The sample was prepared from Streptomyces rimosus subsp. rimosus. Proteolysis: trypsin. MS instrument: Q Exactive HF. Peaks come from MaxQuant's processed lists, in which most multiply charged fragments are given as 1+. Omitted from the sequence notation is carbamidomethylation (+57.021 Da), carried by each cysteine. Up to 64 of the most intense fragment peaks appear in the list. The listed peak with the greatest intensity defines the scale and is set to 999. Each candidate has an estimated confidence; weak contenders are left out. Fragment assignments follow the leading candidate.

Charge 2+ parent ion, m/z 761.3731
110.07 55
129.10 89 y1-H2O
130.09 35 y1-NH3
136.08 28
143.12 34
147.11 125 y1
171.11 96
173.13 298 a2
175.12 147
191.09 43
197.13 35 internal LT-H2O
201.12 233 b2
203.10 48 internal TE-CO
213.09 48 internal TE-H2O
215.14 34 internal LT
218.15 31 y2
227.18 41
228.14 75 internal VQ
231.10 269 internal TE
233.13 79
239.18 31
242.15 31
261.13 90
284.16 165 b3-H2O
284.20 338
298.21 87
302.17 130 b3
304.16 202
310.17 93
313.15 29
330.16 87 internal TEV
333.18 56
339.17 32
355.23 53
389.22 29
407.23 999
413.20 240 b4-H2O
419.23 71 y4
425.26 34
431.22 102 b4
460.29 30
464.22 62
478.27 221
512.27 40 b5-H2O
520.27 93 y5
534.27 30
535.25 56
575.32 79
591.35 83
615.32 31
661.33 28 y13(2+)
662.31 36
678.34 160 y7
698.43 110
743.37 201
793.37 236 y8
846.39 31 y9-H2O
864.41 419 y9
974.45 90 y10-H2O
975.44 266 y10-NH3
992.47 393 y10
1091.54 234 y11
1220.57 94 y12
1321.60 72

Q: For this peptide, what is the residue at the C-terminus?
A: Lysine (K)

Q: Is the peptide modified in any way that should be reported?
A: Negative.

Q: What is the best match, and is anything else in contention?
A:
* SLTEVQADSATNSAK (confidence 0.99)